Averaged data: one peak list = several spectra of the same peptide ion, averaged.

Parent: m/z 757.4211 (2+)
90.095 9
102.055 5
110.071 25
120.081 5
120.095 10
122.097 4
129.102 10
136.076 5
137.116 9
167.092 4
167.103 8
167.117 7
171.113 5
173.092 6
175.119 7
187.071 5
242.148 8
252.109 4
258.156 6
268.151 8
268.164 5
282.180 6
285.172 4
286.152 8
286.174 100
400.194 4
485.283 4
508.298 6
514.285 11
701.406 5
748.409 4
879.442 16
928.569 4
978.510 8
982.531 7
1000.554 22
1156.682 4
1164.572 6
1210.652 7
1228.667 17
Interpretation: R(+10.01)HNIVAIADIDTR(+10.01)
Conf.: 90%
Formula: C51[13C]12H108N14[15N]8O20
Calculated monoisotopic mass: 1512.8276 Da
Matched intensity: 54%
Bond coverage: 3 of 12
Residues the ladder does not order: R1-A6, I7-D9, I10-D11, T12-R13
Assignments: y2 (286.174) | H immonium (110.071) | b9 (1000.554) | b11 (1228.667) | y4 (514.285) | y1-H2O (167.117) | y2-H2O (268.164) | int. VA (171.113) | b6 (701.406) | int. AD (187.071) | int. HN (252.109) | precursor-H2O++ (748.409)

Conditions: The sample analysed here came from Escherichia coli. Fragmentation was done with HCD.